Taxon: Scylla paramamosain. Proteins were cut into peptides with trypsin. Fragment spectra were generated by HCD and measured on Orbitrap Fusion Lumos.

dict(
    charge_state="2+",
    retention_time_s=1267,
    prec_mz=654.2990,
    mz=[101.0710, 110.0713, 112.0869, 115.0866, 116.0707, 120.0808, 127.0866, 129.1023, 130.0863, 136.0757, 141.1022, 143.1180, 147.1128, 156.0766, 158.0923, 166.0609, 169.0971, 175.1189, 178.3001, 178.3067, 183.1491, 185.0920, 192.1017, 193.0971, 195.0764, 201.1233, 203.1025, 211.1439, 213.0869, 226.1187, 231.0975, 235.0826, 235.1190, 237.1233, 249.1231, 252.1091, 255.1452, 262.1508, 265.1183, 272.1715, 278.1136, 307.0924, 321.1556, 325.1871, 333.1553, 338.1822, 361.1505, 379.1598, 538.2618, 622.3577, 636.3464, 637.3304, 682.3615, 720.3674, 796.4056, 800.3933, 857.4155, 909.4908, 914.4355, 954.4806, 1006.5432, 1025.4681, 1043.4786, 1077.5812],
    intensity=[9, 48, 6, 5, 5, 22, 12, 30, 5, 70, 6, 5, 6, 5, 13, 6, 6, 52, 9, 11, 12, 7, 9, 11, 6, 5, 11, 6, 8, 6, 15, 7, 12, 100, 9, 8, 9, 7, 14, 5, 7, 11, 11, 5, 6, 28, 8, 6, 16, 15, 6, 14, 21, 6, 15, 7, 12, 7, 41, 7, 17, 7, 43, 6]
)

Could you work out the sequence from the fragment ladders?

For precursor m/z 654.2990 and charge 2+: neutral mass 1306.583 Da.

y ions: C-terminus first, starting mass water plus a proton (19.018):
y1 175.1189: +156.1011 = R
y2 338.1822: +163.0633 = Y
y4 538.2618: +200.0796 = a gap that could be A + E, or C + P
y5 637.3304: +99.0686 = V
y6 800.3933: +163.0629 = Y
y7 857.4155: +57.0222 = G
y8 914.4355: +57.0200 = G
y9 1043.4786: +129.0431 = E
Step from the last y ion to MH+: 264.11 = a gap that could be T + Y

Combined: [264.11 Da]EGGYV[200.0796 Da]YR. These steps give only the mass of each gap.

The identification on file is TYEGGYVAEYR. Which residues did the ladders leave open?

264.11 Da is TY, whose residues add up to 264.111.
200.0796 Da is AE, whose residues add up to 200.080.
The peptide's calculated mass is 1306.583 Da.

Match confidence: 99%
Annotation: 237.1233 [a2], 136.0757 [immonium Y], 175.1189 [y1], 1043.4786 [y9], 914.4355 [y8], 338.1822 [y2], 538.2618 [y4], 265.1183 [b2], 637.3304 [y5], 158.0923 [y1-NH3], 857.4155 [y7], 321.1556 [y2-NH3], 1025.4681 [y9-H2O], 278.1136 [GGY internal], 800.3933 [y6], 112.0869 [immonium R-NH3]